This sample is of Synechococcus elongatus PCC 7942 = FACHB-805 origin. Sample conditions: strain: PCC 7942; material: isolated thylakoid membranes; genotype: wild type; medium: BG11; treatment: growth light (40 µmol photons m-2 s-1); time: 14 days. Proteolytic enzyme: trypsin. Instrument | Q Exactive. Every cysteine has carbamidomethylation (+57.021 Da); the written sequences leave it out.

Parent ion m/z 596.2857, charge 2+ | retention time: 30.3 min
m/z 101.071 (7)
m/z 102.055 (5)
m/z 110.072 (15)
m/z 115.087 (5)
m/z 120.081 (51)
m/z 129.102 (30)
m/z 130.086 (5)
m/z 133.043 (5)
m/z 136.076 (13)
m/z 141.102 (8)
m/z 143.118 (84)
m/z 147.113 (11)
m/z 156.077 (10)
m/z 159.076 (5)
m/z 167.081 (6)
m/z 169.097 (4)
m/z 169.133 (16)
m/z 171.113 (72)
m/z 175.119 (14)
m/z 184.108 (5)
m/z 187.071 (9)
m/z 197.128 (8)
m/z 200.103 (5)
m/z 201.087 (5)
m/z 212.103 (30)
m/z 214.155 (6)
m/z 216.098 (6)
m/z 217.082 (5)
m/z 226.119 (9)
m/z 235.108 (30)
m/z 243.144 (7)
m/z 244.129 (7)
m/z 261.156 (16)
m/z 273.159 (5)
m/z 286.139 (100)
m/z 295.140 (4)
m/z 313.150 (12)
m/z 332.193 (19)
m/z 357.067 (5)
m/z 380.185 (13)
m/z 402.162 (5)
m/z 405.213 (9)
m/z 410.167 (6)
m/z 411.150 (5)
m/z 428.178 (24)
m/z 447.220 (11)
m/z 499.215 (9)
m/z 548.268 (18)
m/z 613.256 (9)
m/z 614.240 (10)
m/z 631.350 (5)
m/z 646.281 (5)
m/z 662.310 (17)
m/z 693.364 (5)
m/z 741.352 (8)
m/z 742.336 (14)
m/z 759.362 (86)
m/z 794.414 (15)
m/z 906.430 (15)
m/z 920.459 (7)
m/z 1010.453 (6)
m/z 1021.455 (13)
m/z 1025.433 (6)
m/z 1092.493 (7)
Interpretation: VADFPNTDANK
Estimated confidence: very strong
Theoretical neutral mass: 1190.5568 Da
Precursor error: +0.1 ppm
Share of listed intensity explained: 74%
Cleavages seen: 10 of 10
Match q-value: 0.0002
Order not shown by the fragments: none
Assignments:
* 120.081 = imm F
* 129.102 = y1-H2O
* 130.086 = y1-NH3
* 143.118 = a2
* 147.113 = y1
* 159.076 = internal AD-CO
* 171.113 = b2
* 184.108 = internal PN-CO
* 187.071 = internal AD
* 212.103 = internal PN
* 216.098 = internal NT
* 217.082 = internal TD
* 243.144 = y2-H2O
* 244.129 = y2-NH3
* 261.156 = y2
* 286.139 = b3
* 295.140 = internal PNT-H2O
* 313.150 = internal PNT
* 332.193 = y3
* 380.185 = y7(2+)
* 402.162 = internal NTDA
* 428.178 = internal PNTD
* 447.220 = y4
* 499.215 = internal PNTDA
* 548.268 = y5
* 613.256 = internal PNTDAN
* 662.310 = y6
* 741.352 = y7-H2O
* 742.336 = y7-NH3
* 759.362 = y7
* 906.430 = y8
* 1021.455 = y9
* 1092.493 = y10